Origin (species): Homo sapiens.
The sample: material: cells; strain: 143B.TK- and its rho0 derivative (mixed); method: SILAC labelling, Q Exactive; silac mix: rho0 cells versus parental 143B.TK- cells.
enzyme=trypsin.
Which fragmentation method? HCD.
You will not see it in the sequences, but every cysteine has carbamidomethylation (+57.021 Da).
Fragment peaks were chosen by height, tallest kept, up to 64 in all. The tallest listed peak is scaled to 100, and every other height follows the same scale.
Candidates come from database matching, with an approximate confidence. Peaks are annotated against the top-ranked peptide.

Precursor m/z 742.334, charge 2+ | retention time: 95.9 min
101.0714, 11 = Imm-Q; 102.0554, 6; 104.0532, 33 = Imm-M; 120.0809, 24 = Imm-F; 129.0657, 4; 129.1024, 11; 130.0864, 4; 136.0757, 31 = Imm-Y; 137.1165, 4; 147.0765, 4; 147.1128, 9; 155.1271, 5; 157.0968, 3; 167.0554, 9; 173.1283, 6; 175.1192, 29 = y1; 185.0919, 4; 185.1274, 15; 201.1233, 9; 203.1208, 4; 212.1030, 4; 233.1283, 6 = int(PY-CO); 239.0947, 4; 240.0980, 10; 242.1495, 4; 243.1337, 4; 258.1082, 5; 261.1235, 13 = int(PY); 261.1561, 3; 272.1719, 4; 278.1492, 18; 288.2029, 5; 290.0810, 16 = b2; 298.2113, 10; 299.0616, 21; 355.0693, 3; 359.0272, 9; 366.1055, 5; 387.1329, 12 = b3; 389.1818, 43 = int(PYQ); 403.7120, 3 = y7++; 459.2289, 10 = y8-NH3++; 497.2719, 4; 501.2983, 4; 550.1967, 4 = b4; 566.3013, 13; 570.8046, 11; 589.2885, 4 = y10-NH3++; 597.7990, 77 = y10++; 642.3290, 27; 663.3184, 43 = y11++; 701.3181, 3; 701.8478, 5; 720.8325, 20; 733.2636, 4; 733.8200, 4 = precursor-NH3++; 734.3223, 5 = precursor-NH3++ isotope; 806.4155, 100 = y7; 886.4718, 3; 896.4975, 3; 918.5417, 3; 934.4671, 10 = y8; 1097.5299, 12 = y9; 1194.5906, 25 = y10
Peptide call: (carb)-DMPYQPFSKGDR
Match confidence: 0.99
Chemical formula: C64H94N18O21S | Theoretical neutral mass: 1482.6562 Da | Share of listed intensity explained: 63% | Bonds covered: 6 of 11 | Protein's organism: Homo sapiens | Measured neutral mass: 1482.653 Da | Order not fixed by the main ion series: P6-D11